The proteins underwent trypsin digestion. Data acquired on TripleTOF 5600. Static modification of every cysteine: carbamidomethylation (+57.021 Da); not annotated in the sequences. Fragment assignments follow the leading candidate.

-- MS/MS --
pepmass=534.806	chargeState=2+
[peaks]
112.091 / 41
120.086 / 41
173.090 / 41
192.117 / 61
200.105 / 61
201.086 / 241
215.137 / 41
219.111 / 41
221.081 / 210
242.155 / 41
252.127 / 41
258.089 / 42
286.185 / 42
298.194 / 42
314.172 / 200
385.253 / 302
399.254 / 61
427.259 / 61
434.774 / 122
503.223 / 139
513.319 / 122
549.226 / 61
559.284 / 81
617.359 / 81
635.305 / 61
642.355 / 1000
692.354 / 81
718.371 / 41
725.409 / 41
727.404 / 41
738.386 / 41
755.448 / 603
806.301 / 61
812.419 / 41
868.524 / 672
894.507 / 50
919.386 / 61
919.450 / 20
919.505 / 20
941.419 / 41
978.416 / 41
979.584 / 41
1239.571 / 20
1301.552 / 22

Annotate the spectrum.
y3 +PLR (385.253), y4 +Q (513.319), y5 +E (642.355), y6 +I (755.448), y7 +L (868.524), y7^2 (434.774), b2 +AE (201.086), b3 +L (314.172), b4 +I (427.259), b8 (894.507), a2 (173.090)

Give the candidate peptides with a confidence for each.
AELIEQPLR, probability 99%

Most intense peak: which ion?
m/z 642.355 is labelled y5, which refers to the last 5 residues (EQPLR), charge 1+.